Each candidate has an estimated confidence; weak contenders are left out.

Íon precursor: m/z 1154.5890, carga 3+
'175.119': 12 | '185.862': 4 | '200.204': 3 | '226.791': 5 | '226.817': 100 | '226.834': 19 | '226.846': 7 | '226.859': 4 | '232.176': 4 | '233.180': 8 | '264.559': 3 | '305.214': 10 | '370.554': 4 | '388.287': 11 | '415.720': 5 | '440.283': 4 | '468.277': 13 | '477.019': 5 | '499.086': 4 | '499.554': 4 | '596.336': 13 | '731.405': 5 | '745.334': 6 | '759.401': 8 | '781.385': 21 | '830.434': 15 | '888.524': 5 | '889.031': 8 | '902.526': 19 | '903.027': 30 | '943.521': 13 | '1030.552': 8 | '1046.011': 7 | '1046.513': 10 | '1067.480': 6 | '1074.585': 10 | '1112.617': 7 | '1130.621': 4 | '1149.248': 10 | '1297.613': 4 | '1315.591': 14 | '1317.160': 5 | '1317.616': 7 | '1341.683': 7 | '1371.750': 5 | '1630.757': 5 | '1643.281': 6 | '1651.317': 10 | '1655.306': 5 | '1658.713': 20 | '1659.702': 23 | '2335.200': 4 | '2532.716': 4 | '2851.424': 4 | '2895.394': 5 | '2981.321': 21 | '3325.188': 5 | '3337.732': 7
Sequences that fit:
1) (+304.21)-YQYALSVLEK(+304.21)PMDFTGNDTYNLDR (prob. 99%)
Mass error: -0.5 ppm
Share of listed intensity explained: 39%
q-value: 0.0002
Neutral mass: 3460.745 Da
Fragment ions: 175.119: y(1) | 305.214: tag ion | 440.283: a(1) | 468.277: b(1) | 596.336: b(2) | 731.405: a(3) | 759.401: b(3) | 781.385: y(6) | 830.434: b(4) | 902.526: b(10)^2 | 903.027: b(10)^2 isotope | 943.521: b(5) | 1030.552: b(6) | 1046.011: y(15)^2 | 1046.513: y(15)^2 isotope | 1067.480: y(9) | 1315.591: y(11) | 1371.750: b(9) | 1658.713: y(14)

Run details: Proteolysis was carried out with trypsin. MS used: Orbitrap Fusion Lumos.